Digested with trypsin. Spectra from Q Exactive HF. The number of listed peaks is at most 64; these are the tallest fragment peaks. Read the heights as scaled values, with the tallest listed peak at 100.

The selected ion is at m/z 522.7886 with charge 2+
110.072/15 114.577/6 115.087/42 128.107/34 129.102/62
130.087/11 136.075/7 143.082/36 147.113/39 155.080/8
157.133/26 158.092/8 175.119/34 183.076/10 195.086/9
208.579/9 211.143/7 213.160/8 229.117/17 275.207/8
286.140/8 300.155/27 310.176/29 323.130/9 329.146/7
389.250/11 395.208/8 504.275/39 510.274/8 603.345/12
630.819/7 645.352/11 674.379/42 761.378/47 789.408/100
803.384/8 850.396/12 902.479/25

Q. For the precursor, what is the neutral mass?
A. (m/z − 1.00728) × 2 = 1043.563 Da.

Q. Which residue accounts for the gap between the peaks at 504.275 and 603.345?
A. The observed gap, 99.070, agrees with the residue mass of valine (V), 99.068.

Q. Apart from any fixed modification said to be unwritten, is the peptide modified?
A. Nope.

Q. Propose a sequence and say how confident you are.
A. AAIDAVDNKK
Confidence in the match: 0.99

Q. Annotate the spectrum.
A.
y1 +K	147.113
y2 +K	275.207
y3 +N	389.250
y4 +D	504.275
y5 +V	603.345
y6 +A	674.379
y7 +D	789.408
y7 2+	395.208
b2 +AA	143.082
y1-H2O	129.102
y1-NH3	130.087
a2	115.087
internal ID	229.117
internal DAV	286.140
internal AID	300.155
internal VDN	329.146

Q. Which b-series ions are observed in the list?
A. b2.